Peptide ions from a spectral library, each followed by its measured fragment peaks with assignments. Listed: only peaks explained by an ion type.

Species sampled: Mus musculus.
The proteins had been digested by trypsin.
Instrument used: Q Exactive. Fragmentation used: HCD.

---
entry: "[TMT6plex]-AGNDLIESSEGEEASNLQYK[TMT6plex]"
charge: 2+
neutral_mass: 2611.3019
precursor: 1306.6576
mass: [187.072,230.170,273.212,301.207,330.233,358.229,376.275,444.276,472.272,539.339,587.298,650.371,667.394,672.385,700.381,780.481,785.474,813.467,894.521,942.509,981.554,1012.511,1029.537,1052.588,1053.590]
h: [27,654,115,120,22,33,307,34,174,310,1000,39,183,35,326,35,44,198,38,177,40,23,39,32,36]
ann: ["int(EG)","tag ion","a1","b1","a2","b2","y1","a3","b3","y2","b4","y3-NH3","y3","a5","b5","y4","a6","b6","y5","b7","y6","b8-NH3","b8","y7","y7 isotope"]
Posterior probability: 0.99

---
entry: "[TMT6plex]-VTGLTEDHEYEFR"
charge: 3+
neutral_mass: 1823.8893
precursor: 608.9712
mass: [102.056,110.072,112.087,120.081,136.076,158.093,175.119,225.098,230.171,231.098,239.114,249.098,253.094,265.118,267.109,293.114,301.244,305.161,322.188,329.239,364.125,382.136,430.287,440.702,451.230,469.297,487.308,532.783,541.789,572.398,600.393,606.310,614.294,683.430,701.441,725.326,743.337,830.484,880.395,927.502,945.510,995.421]
h: [118,1000,78,183,44,201,420,72,529,37,54,54,121,49,86,37,148,129,744,248,62,77,156,74,58,50,617,46,79,170,359,80,382,108,127,76,261,79,150,41,356,42]
ann: ["imm. E","imm. H","imm. R-NH3","imm. F","imm. Y","y1-NH3","y1","int(DH-CO)","tag ion","int(TE)","int(HE-CO)","int(HE-H2O)","int(DH)","int(EY-CO)","int(HE)","int(EY)","a1","y2-NH3","y2","b1","int(EDH-H2O)","int(EDH)","b2","y6²⁺","y3","b3-H2O","b3","b8-H2O²⁺","b8²⁺","a4","b4","b9²⁺","y4","b5-H2O","b5","y5-H2O","y5","b6","y6","b7-H2O","b7","y7"]
Posterior probability: 0.99

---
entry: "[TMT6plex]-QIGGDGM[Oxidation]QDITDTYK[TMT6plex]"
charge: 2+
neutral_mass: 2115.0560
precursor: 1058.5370
mass: [230.170,330.234,358.229,376.276,443.318,471.313,528.336,539.341,585.358,640.387,672.392,700.383,755.412,856.462,968.498,969.544,1026.539,1027.037,1083.525,1352.683]
h: [1000,390,843,468,209,300,199,230,102,557,29,426,102,96,28,140,228,413,154,90]
ann: ["tag ion","a1","b1","y1","a2","b2","b3","y2","b4","y3","a5","b5","y4","y5","b8-CH4SO","y6","precursor-CH4SO²⁺","precursor-CH4SO²⁺ isotope","b9-CH4SO","y10-CH4SO"]
Posterior probability: 0.99